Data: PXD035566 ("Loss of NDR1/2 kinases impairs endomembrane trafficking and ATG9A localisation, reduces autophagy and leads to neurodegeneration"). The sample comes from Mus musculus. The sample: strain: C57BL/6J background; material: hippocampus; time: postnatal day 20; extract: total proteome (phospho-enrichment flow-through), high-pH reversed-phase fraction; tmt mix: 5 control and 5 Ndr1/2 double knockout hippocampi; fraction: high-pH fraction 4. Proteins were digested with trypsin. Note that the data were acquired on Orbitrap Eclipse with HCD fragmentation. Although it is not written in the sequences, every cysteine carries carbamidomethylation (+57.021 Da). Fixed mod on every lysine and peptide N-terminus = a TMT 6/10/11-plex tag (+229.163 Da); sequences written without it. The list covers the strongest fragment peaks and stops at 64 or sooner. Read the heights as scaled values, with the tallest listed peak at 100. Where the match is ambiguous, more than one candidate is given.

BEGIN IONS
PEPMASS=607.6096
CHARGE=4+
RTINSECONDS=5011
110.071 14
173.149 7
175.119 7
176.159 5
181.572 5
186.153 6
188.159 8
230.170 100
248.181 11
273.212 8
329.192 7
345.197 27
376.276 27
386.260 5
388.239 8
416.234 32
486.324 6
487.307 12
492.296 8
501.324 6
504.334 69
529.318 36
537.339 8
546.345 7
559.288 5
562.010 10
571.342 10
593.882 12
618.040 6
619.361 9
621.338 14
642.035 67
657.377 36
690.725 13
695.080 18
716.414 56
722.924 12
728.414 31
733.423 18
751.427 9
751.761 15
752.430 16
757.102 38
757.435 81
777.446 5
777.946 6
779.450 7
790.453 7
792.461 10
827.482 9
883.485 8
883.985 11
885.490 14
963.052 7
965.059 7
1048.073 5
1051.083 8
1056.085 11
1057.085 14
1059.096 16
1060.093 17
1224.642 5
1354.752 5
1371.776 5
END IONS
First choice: DALQAVREELKPDQK 0.99
Molecular formula: C98[13C]12H186N25[15N]3O32
Mass error: -0.4 ppm
Measured neutral mass: 2426.409 Da
Assignments: 376.276 is y_1; 504.334 is y_2; 619.361 is y_3; 716.414 is y_4; 537.339 is y_5 2+; 593.882 is y_6 2+; 722.924 is y_8 2+; 695.080 is y_14 3+; 345.197 is b_1; 416.234 is b_2; 529.318 is b_3; 657.377 is b_4; 728.414 is b_5; 827.482 is b_6; 492.296 is b_7 2+; 621.338 is b_9 2+; 1354.752 is b_10; 571.342 is b_11 3+; 642.035 is b_13 3+; 486.324 is y_2-H2O; 487.307 is y_2-NH3; 792.461 is y_9-NH3 2+; 1224.642 is b_9-NH3; 388.239 is a_2; 501.324 is a_3; 230.170 is whole tag